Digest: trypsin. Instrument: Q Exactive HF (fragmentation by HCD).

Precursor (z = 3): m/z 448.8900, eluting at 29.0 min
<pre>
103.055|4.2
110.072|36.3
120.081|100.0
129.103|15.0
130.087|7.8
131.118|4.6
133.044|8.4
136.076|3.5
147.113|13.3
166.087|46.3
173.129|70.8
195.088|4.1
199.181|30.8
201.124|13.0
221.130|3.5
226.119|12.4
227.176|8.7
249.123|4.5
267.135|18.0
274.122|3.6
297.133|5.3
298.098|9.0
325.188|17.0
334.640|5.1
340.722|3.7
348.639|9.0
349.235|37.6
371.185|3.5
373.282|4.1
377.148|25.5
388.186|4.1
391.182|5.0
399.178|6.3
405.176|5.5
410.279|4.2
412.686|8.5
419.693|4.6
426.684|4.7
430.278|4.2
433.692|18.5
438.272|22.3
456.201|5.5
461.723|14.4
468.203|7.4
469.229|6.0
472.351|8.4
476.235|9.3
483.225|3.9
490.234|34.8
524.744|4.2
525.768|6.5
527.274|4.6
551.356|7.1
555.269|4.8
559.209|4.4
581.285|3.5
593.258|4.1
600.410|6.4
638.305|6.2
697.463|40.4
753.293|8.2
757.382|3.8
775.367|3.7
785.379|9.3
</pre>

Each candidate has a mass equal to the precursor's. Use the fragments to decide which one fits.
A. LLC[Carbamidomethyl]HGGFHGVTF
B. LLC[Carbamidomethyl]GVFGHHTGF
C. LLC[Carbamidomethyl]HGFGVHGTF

Chosen: A (LLC[Carbamidomethyl]HGGFHGVTF).

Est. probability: 99%
Ion assignments:
mz,ion
110.072,immonium H
120.081,immonium F
133.044,immonium C(cam)
166.087,y1
199.181,a2
227.176,b2
249.123,y2-H2O
267.135,y2
399.178,int HGGF
461.723,b8(2+)
468.203,int LC[Carbamidomethyl]HG
490.234,b9(2+)
581.285,b5
638.305,b6
757.382,a7
785.379,b7